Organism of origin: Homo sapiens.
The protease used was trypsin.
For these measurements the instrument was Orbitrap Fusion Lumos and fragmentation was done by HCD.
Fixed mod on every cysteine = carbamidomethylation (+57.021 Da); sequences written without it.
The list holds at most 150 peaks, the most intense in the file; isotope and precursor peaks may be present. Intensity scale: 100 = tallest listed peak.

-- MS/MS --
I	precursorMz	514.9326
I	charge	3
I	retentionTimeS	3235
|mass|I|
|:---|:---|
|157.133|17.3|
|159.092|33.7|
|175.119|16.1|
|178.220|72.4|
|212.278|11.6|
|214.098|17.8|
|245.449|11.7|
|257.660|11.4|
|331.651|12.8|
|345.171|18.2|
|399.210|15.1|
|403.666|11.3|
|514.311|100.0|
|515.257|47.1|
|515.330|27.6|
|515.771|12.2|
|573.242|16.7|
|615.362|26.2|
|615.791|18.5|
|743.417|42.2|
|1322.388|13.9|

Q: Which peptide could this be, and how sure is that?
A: WWAEVQQTPK[GG]R [near certain, 99%]

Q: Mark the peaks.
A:
159.092  imm. W
175.119  y1
257.660  y3^2
345.171  a2
573.242  b4
615.362  y4
743.417  y5

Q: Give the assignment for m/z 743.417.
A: m/z 743.417, ion y5, the last 5 residues (QTPKR), charge 1+.

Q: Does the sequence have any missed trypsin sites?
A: None present.

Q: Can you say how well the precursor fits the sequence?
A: With a calculated m/z of 514.9319, the error comes to +1.3 ppm.